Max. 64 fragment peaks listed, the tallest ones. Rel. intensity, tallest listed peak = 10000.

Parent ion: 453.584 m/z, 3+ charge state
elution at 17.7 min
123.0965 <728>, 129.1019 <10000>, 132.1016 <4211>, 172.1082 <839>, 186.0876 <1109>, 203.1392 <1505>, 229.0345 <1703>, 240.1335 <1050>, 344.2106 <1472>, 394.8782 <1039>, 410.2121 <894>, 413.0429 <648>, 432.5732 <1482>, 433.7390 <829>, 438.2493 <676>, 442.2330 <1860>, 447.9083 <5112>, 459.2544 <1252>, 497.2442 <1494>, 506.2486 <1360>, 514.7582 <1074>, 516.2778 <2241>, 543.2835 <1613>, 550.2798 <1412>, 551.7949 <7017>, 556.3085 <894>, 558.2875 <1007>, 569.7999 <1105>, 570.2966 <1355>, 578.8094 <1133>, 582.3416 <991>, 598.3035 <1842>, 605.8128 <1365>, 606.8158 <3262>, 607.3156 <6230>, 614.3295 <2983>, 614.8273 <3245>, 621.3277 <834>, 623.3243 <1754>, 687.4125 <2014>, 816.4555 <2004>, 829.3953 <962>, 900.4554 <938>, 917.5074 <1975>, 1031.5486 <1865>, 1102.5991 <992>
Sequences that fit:
#1 KQANTEERKAAL (99%)
PTMs: none | Molecular formula: C56H99N19O20 | Monoisotopic mass: 1357.7314 Da | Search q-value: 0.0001 | Measured neutral mass: 1357.730 Da | Residues whose order the peaks leave open: K1-Q2, E7-A10
Assignments: 132.1016: y1; 186.0876: int(AN); 203.1392: y2; 240.1335: b2-NH3; 344.2106: y6++; 442.2330: b4; 447.9083: prec-NH3+++; 459.2544: y8++; 516.2778: y9++; 543.2835: b5; 551.7949: y10++; 569.7999: b10-H2O++; 570.2966: b10-NH3++; 578.8094: b10++; 605.8128: b11-NH3++; 606.8158: y11-H2O++; 607.3156: y11-NH3++; 614.3295: b11++; 614.8273: b11++ M+1; 687.4125: y6; 816.4555: y7; 917.5074: y8; 1031.5486: y9; 1102.5991: y10

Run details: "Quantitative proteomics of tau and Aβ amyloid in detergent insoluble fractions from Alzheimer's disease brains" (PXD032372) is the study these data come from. In terms of species, the sample is from Homo sapiens. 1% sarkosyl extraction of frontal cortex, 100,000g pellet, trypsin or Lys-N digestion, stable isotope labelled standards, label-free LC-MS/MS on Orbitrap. Recorded for this sample: material: frontal cortex; clinical group: Alzheimer's disease. For digestion, Lys-N was used. Acquired on Orbitrap Eclipse with HCD.